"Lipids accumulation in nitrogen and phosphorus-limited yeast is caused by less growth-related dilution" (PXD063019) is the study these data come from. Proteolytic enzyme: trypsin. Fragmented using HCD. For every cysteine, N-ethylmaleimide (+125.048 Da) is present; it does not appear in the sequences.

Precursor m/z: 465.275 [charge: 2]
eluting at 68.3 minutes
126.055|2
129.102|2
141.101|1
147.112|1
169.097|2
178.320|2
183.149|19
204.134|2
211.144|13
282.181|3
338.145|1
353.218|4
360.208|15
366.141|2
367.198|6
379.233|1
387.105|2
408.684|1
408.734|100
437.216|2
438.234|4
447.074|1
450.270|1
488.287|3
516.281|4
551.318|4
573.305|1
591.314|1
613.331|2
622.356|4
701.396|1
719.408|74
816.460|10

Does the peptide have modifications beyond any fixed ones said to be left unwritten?
Nope.

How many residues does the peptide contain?
Number of residues: 9.

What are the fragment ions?
- y1, 147.112
- y2, 204.134
- y3, 367.198
- y4, 438.234
- y5, 551.318
- y6, 622.356
- y7, 719.408
- y7 2+, 360.208
- y8, 816.460
- y8 2+, 408.734
- b2, 211.144
- b4, 379.233
- y1-H2O, 129.102
- a2, 183.149
- int(PA-CO), 141.101
- int(PA), 169.097
- int(PAL), 282.181
- int(PALA), 353.218
- int(PPALA), 450.270
- int(PALAY), 516.281
- int(PALAYG), 573.305
- int(PPALAY), 613.331

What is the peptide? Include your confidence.
IPPALAYGK
Confidence in the match: almost certain, 99%

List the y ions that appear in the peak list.
y1, y2, y3, y4, y5, y6, y7 and y8.